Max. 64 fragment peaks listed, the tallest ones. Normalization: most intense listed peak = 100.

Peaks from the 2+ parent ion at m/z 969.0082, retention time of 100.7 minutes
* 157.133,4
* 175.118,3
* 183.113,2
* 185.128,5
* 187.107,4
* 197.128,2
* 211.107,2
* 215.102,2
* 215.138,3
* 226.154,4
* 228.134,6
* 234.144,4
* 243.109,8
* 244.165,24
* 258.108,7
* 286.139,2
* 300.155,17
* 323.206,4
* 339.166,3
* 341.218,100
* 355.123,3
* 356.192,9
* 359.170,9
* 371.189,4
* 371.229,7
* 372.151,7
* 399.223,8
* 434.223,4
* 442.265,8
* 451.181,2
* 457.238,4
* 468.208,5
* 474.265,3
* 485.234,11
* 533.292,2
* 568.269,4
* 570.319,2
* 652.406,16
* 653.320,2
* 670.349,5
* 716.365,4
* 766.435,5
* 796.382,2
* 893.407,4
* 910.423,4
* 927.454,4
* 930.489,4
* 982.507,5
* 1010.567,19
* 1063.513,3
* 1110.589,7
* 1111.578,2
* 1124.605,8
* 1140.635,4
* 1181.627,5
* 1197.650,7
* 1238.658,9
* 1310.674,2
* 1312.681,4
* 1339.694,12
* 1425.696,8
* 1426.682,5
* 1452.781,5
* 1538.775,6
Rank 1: AIDVIDEAGAAQHLVAESK
P(correct): 90%
Molecular formula: C83H137N23O30; Monoisotopic mass: 1935.9902 Da; Bond coverage: 10 of 18; Source protein: ATP-dependent Clp protease, ATP-binding subunit ClpA (clpA, Q5LNN4); Species: Ruegeria pomeroyi; Measured neutral mass: 1936.002 Da
Assigned peaks:
  157.133 a2+
  185.128 b2+
  234.144 y2+
  300.155 b3+
  371.229 a4+
  399.223 b4+
  434.223 y4+
  533.292 y5+
  1110.589 y11+
  1181.627 y12+
  1310.674 y13+
  1425.696 y14+
  1538.775 y15+

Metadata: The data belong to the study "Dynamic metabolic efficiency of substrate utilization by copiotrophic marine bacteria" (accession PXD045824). The study covers Alteromonas macleodii and Ruegeria pomeroyi DSS-3. Sample details: strain: DSS-3; material: cells; medium: acetate. The protein sample was treated with trypsin for digestion. Mass spectrometer: Orbitrap Fusion.